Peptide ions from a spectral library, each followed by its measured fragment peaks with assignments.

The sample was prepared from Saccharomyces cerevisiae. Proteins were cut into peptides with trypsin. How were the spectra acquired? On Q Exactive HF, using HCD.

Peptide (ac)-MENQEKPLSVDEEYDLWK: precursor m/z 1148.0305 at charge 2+
- [1850.786 10]
- [1849.806 13]
- [1621.805 14] y13
- [1598.797 29]
- [1571.696 6] b13
- [1495.698 14]
- [1493.718 100] y12
- [1476.724 7]
- [1475.702 9] y12-H2O
- [1313.607 11] b11
- [1283.583 16] y10
- [1198.577 7] b10
- [1196.540 8] y9
- [1161.525 9]
- [1139.536 15]
- [1139.055 9]
- [1130.538 6]
- [1097.479 15] y8
- [1060.531 13]
- [1048.452 18]
- [1012.471 9] b8
- [997.488 8]
- [982.454 17] y7
- [913.466 26]
- [905.460 8]
- [853.409 9] y6
- [825.461 6]
- [811.411 12] y13 2+
- [724.368 13] y5
- [674.247 26] b5
- [657.218 18] b5-NH3
- [561.305 14] y4
- [545.202 29] b4
- [544.275 9] y4-NH3
- [501.192 10] internal ENQE
- [484.169 13]
- [466.154 8]
- [456.171 8]
- [446.278 19] y3
- [434.170 12]
- [417.144 18] b3
- [372.153 21] internal ENQ
- [355.123 19]
- [354.140 11] internal ENQ-H2O
- [337.114 10]
- [333.193 44] y2
- [316.164 7] y2-NH3
- [288.155 7]
- [270.144 14]
- [258.108 9] internal QE
- [244.093 11] internal EN
- [243.109 15] internal NQ
- [240.134 8]
- [226.082 12] internal EN-H2O
- [201.124 7] internal LS
- [187.108 9] internal SV
- [174.059 13] b1
- [173.129 6] internal LS-CO
- [159.112 11] internal SV-CO
- [159.091 38] W immonium
- [147.113 20] y1
- [136.076 12] Y immonium
- [130.087 13] y1-NH3
- [129.103 27] y1-H2O
Probability: 0.99

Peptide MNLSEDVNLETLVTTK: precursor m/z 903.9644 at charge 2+
- [1448.747 13] y13
- [1361.713 6] y12
- [1283.623 4]
- [1233.662 5]
- [1232.675 12] y11
- [1170.533 9]
- [1169.538 5]
- [1117.651 9] y10
- [1115.642 5]
- [1019.570 5]
- [1018.579 22] y9
- [1007.477 5]
- [1002.559 9]
- [791.453 13] y7
- [789.460 8]
- [714.344 6]
- [678.329 4]
- [662.410 15] y6
- [591.301 4]
- [584.309 5]
- [567.278 5]
- [561.363 9] y5
- [523.225 4]
- [471.220 9]
- [448.277 17] y4
- [445.192 6] internal LSED
- [415.182 8]
- [411.169 4]
- [401.184 4]
- [376.159 9]
- [375.203 7]
- [359.176 20] b3
- [357.175 8] internal NLE
- [349.208 27] y3
- [332.109 6] internal SED
- [318.112 6]
- [278.114 5]
- [263.145 8]
- [262.117 25]
- [248.161 10] y2
- [246.091 100] b2
- [244.092 4]
- [235.147 8]
- [234.124 19]
- [229.117 6]
- [229.064 13] b2-NH3
- [228.135 17] internal NL
- [227.176 9]
- [218.096 7] a2
- [211.144 4]
- [201.123 11] internal LS
- [201.069 11]
- [200.140 14] internal NL-CO
- [199.181 8]
- [183.113 5] internal LS-H2O
- [173.129 5] internal LS-CO
- [147.113 13] y1
- [136.076 14]
- [130.086 5] y1-NH3
- [129.103 9] y1-H2O
- [120.081 18]
- [110.072 6]
- [104.053 31] M immonium
- [101.071 5]
Probability: 0.99

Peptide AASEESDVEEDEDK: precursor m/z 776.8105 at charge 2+
- [1410.541 20] y12
- [1323.507 15] y11
- [1305.499 8] y11-H2O
- [1194.465 64] y10
- [1176.457 19] y10-H2O
- [1091.523 8]
- [1065.422 100] y9
- [1047.407 6] b10
- [978.390 42] y8
- [962.480 9]
- [863.362 43] y7
- [849.397 6]
- [764.295 67] y6
- [746.282 16] y6-H2O
- [734.365 6]
- [696.770 6] y12-H2O 2+
- [635.251 40] y5
- [617.241 9] y5-H2O
- [560.216 6]
- [548.181 6]
- [542.209 6]
- [530.169 8]
- [506.209 41] y4
- [488.198 9] b5
- [470.188 10] b5-H2O
- [443.133 8]
- [431.176 7] internal ESDV
- [417.158 8]
- [413.167 7]
- [391.183 19] y3
- [385.171 8]
- [373.172 17] y3-H2O
- [359.156 11] b4
- [356.108 7]
- [346.124 32] internal SEE
- [341.145 28] b4-H2O
- [332.108 7] internal ESD
- [331.125 7]
- [328.114 17] internal SEE-H2O
- [323.135 7]
- [313.151 10]
- [288.119 7] internal ASE
- [270.109 14] internal ASE-H2O
- [262.140 29] y2
- [259.092 15] internal EE
- [244.092 6]
- [241.082 10] internal EE-H2O
- [230.114 34] b3
- [217.082 83] internal SE
- [212.103 27] b3-H2O
- [199.071 30] internal SE-H2O
- [189.087 48] internal SE-CO
- [187.108 6]
- [185.092 11]
- [171.076 13]
- [159.077 9] internal AS
- [154.050 6]
- [147.113 19] y1
- [143.082 74] b2
- [130.086 8] y1-NH3
- [129.102 16] y1-H2O
- [115.087 53] a2
- [110.072 7]
- [102.055 13] E immonium
Probability: 0.99

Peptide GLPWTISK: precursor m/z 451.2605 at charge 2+
- [776.384 7]
- [754.485 11]
- [731.410 30] y6
- [691.298 30]
- [663.304 35]
- [658.415 5]
- [641.398 51]
- [634.356 33] y5
- [600.286 20]
- [548.294 8]
- [545.330 7]
- [531.265 18]
- [530.306 6]
- [498.272 5] internal LPWT
- [487.286 5]
- [480.261 7]
- [470.337 5]
- [448.277 31] y4
- [385.187 22] internal PWT
- [372.131 6]
- [367.176 11] internal PWT-H2O
- [366.209 71] y6 2+
- [357.250 50]
- [357.204 8] y6-H2O 2+
- [347.228 9] y3
- [346.152 13]
- [344.139 6]
- [338.145 4]
- [332.155 13]
- [322.187 13]
- [320.172 12]
- [303.145 14]
- [285.158 9]
- [284.139 23]
- [274.650 16]
- [266.137 5]
- [260.198 5]
- [256.145 16]
- [234.145 21] y2
- [233.165 55]
- [216.135 5] y2-H2O
- [215.139 10]
- [212.502 5]
- [212.103 16]
- [211.144 11]
- [197.129 5]
- [183.149 40]
- [175.119 11]
- [172.072 6]
- [171.113 16] b2
- [159.091 6] W immonium
- [158.093 5]
- [147.113 24] y1
- [143.118 86] a2
- [136.076 15]
- [133.043 17]
- [130.086 13] y1-NH3
- [129.102 20] y1-H2O
- [125.071 9]
- [120.081 100]
- [116.017 8]
- [115.087 8]
- [112.087 5]
- [110.072 7]
Probability: 0.99

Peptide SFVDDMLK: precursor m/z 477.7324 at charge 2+
- [720.360 5] y6
- [621.290 4] y5
- [506.263 2] y4
- [461.172 1] internal VDDM
- [391.237 2] y3
- [362.102 2] internal DDM
- [360.228 1]
- [346.213 9]
- [330.130 4] internal VDD
- [314.158 4]
- [313.154 2]
- [312.142 2]
- [311.139 1]
- [301.191 3]
- [284.147 21]
- [283.144 12]
- [279.170 8]
- [277.119 1]
- [274.117 1]
- [265.155 18]
- [261.160 5]
- [260.197 3] y2
- [247.144 100]
- [246.123 2]
- [244.164 2]
- [235.107 3] b2
- [233.165 4]
- [231.170 65]
- [219.149 87]
- [217.155 2]
- [213.347 1]
- [213.160 14]
- [207.113 23] a2
- [201.123 2]
- [199.144 9]
- [185.165 13]
- [171.149 6]
- [166.087 4]
- [162.092 2]
- [159.091 1]
- [147.113 3] y1
- [136.076 18]
- [132.102 5]
- [130.087 1] y1-NH3
- [129.102 3] y1-H2O
- [120.081 68] F immonium
- [110.072 3]
- [104.053 1] M immonium
Probability: 0.99